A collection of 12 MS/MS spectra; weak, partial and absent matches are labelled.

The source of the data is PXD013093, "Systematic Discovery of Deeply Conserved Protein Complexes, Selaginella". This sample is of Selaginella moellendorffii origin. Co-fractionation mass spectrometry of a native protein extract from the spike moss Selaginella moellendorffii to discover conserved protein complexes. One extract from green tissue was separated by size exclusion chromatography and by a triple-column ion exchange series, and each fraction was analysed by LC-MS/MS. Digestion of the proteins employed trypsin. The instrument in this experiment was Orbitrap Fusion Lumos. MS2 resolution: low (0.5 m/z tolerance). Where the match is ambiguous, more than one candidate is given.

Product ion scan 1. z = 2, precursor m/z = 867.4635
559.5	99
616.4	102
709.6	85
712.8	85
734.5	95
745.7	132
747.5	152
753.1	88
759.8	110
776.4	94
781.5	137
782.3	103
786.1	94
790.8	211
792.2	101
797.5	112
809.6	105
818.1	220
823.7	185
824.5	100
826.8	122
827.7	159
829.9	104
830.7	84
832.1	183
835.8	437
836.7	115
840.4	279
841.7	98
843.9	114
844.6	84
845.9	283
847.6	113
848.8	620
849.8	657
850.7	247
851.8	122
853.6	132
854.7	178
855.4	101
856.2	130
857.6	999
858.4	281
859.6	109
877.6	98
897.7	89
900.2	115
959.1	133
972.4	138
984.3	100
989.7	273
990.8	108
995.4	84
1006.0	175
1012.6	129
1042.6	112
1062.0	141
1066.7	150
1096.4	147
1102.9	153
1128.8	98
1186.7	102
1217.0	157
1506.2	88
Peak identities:
ion	m/z
y5	559.5
y6	616.4
y7	747.5
y9	989.7
y9 isotope	990.8
y10	1102.9
Likeliest peptide: WSGTSLLLEMGELVAK - 0.90
Mass error: +3.2 ppm; Bond coverage: 5 of 15

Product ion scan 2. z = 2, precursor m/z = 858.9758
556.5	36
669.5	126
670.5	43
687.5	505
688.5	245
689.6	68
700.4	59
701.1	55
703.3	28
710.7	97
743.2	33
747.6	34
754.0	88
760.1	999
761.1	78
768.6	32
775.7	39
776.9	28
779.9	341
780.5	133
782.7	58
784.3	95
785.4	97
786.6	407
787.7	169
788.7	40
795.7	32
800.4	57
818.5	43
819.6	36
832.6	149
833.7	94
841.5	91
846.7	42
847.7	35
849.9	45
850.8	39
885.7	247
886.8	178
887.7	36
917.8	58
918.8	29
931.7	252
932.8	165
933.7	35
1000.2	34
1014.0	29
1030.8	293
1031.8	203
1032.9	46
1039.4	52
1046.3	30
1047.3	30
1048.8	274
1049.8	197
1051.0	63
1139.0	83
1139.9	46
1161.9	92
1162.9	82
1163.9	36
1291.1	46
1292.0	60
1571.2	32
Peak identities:
ion	m/z
b5	556.5
b6	669.5
y7	687.5
y7 isotope	688.5
y8-H2O	768.6
y8	786.6
y8 isotope	787.7
b7	832.6
b7 isotope	833.7
y9	885.7
y9 isotope	886.8
b8	931.7
b8 isotope	932.8
b9	1030.8
b9 isotope	1031.8
y10	1048.8
y10 isotope	1049.8
y11	1161.9
y11 isotope	1162.9
Likeliest peptide: LELAELYVVPESGAVK - 0.90
Mass error: +1.5 ppm; Bond coverage: 5 of 15

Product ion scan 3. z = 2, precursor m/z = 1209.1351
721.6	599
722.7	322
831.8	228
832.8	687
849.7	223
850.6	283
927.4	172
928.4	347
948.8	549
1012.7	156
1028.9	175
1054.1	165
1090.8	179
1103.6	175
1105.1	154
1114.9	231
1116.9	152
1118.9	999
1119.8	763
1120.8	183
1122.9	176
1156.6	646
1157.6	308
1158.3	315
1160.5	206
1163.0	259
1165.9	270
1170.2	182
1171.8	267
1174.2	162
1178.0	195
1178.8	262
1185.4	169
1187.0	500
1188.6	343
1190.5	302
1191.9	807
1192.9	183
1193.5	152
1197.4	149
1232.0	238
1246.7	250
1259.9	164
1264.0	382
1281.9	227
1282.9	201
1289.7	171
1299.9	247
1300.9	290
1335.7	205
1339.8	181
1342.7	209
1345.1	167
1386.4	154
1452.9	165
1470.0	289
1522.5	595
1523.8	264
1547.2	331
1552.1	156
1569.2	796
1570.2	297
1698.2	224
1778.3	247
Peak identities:
ion	m/z
y7	721.6
y7 isotope	722.7
y8	849.7
y9	948.8
y11	1118.9
y11 isotope	1119.8
y12	1232.0
b12-H2O	1281.9
b12	1299.9
b13-NH3	1339.8
y13	1345.1
b14-NH3	1452.9
b14	1470.0
y15	1547.2
b15-NH3	1552.1
Likeliest peptide: NVGQEITESDLLGLVQPFGSVSK - 0.90
Mass error: +2.9 ppm; Bond coverage: 7 of 22

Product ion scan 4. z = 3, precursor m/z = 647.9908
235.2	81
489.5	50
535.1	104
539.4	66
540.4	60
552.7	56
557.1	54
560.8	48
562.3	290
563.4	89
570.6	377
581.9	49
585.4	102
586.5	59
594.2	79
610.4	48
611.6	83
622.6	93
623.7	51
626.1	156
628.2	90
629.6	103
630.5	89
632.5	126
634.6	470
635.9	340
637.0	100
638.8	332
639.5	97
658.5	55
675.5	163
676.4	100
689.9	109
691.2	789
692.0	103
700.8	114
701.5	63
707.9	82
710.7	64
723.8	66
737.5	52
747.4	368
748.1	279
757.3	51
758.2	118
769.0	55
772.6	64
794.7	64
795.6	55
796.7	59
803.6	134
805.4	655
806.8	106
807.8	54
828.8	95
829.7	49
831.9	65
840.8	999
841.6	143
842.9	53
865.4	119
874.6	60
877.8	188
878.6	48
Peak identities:
ion	m/z
a2	235.2
y10 2+	535.1
b5	562.3
b5 isotope	563.4
y11 2+	570.6
y12 2+	634.6
b6	675.5
y13 2+	691.2
y14 2+	747.4
b7	803.6
y15 2+	805.4
y16 2+	840.8
b8	874.6
Likeliest peptide: DFADLLQAPHTDAEAISK - 0.90
Mass error: +1.3 ppm; Bond coverage: 7 of 17

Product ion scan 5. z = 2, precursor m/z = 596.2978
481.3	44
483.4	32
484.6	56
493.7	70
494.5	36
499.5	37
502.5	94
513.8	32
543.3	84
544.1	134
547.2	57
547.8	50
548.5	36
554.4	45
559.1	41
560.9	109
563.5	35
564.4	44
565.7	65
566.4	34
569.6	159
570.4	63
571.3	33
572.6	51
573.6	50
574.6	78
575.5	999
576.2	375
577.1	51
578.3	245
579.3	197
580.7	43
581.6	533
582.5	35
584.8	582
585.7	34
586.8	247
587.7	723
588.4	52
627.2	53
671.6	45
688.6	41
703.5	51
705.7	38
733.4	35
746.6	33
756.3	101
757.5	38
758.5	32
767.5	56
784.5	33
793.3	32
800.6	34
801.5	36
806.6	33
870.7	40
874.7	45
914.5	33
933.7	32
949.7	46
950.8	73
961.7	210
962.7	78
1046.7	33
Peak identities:
ion	m/z
prec-H2O 2+	587.7
y9	961.7
y9 isotope	962.7
Likeliest peptide: TESGENSINLK - 0.90
Mass error: +2.6 ppm; Bond coverage: 1 of 10

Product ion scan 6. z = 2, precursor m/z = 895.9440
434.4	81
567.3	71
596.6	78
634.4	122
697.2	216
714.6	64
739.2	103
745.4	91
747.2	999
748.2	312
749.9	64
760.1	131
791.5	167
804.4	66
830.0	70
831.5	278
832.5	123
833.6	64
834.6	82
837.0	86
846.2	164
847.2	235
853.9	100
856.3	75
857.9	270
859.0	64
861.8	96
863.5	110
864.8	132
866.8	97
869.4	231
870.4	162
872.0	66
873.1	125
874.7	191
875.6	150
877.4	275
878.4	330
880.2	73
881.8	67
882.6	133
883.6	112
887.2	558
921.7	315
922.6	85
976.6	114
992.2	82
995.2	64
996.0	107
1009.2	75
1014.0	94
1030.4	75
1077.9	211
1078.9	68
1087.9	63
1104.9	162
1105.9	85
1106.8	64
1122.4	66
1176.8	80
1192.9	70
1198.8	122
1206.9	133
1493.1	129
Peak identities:
ion	m/z
y4	434.4
b5-H2O	567.3
y6	634.4
b6	714.6
y8	834.6
prec-H2O 2+	887.2
y9	921.7
y9 isotope	922.6
y11	1077.9
y11 isotope	1078.9
y12	1206.9
Likeliest peptide: QQEAQEGVSSLSLAESK - 0.99
Mass error: +2.3 ppm; Bond coverage: 6 of 16

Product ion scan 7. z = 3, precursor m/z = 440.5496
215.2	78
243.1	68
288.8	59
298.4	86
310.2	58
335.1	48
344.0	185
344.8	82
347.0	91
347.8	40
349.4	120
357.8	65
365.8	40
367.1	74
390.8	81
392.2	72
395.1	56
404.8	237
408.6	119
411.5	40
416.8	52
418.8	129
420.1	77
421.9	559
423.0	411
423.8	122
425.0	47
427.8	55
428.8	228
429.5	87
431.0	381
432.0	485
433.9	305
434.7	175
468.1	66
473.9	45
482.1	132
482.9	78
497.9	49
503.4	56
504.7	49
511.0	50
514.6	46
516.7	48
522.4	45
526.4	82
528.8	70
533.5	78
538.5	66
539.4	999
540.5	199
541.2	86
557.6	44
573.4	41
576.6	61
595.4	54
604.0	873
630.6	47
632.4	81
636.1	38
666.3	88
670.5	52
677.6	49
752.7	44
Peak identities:
ion	m/z
a2	215.2
b2	243.1
y3	347.0
y7 2+	431.0
y8 2+	482.1
y9 2+	539.4
y10 2+	604.0
Likeliest peptide: LEDTEKEQAEK - 0.70 or something unlisted - 0.30

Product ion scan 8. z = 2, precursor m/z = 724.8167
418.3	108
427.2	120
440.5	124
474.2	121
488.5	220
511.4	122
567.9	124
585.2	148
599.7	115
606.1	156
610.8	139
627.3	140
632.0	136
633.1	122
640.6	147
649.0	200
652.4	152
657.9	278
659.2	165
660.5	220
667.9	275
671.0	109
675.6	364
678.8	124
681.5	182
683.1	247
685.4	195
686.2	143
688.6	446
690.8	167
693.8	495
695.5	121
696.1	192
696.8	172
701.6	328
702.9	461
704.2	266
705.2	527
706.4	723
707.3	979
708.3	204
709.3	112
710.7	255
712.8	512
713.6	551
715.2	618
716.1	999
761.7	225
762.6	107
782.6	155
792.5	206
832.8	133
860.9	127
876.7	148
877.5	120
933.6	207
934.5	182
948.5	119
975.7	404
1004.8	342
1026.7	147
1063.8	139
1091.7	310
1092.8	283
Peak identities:
ion	m/z
b6-H2O	427.2
b9	688.6
prec-H2O 2+	716.1
y7	761.7
y7 isotope	762.6
y8	876.7
y9	933.6
y10	1004.8
y11	1091.7
Likeliest peptide: GGDGASAGDGEESALR - 0.75 or something unlisted - 0.25

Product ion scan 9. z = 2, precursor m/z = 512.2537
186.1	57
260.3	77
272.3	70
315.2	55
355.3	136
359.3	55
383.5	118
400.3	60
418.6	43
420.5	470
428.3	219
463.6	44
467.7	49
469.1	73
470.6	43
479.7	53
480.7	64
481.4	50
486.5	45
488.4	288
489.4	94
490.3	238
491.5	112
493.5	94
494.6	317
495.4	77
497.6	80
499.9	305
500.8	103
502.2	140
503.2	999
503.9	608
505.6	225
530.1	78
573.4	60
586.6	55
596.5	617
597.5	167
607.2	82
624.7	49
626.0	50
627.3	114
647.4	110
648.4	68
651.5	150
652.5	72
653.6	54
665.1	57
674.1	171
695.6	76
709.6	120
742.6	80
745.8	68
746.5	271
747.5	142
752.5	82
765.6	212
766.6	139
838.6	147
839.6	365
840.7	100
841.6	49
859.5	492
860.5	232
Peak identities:
ion	m/z
y2	260.3
y3	359.3
y7 2+	383.5
y4	488.4
y4 isotope	489.4
prec-H2O 2+	503.2
b6-H2O	647.4
y5	651.5
y5 isotope	652.5
b7-H2O	746.5
b7-H2O isotope	747.5
y7	765.6
b8-H2O	859.5
b8-H2O isotope	860.5
Likeliest peptide: EEGGYEVIK - 0.80 or something unlisted - 0.20

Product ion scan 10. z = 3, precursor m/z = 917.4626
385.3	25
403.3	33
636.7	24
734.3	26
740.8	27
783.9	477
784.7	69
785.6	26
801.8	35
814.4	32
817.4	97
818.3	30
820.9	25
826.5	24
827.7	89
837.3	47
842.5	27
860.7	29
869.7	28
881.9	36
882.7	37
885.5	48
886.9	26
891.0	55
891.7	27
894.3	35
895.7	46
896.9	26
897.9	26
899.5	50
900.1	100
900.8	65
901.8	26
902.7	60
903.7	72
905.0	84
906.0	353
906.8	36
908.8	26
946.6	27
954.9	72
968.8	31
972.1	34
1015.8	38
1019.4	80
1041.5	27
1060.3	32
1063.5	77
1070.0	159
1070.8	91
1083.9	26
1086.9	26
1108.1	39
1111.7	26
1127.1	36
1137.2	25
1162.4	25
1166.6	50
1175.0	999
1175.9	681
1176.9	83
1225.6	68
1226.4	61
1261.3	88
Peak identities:
ion	m/z
b4	403.3
y21 3+	783.9
y18 2+	1019.4
y19 2+	1070.0
y21 2+	1175.0
Likeliest peptide: ETATPLTEQEALEIVKDTFASATER - 0.45 or something unlisted - 0.55

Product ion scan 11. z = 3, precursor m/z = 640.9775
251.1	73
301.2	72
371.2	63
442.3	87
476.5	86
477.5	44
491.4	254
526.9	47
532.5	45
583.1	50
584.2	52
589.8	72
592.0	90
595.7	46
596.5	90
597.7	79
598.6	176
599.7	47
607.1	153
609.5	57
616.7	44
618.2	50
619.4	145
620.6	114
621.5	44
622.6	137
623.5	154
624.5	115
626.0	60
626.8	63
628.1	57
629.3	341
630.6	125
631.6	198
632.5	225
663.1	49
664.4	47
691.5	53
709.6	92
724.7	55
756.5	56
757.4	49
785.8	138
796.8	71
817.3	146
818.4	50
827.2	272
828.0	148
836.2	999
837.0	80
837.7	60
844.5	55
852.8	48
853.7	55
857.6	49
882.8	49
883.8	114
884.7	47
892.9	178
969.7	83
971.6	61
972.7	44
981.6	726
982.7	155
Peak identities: no ion series assigned
Likeliest peptide: no reliable match

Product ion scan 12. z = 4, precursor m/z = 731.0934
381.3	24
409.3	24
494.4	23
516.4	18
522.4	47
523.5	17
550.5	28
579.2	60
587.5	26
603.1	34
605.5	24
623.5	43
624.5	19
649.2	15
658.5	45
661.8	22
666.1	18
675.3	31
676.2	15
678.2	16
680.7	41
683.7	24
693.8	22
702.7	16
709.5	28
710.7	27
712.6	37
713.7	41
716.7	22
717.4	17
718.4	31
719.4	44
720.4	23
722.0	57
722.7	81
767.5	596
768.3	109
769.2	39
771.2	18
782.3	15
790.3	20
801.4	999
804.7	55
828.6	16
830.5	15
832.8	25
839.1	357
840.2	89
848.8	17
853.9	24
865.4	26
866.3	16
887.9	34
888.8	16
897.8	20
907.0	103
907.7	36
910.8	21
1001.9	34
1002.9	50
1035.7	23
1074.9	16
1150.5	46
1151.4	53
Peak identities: no ion series assigned
Likeliest peptide: no confident match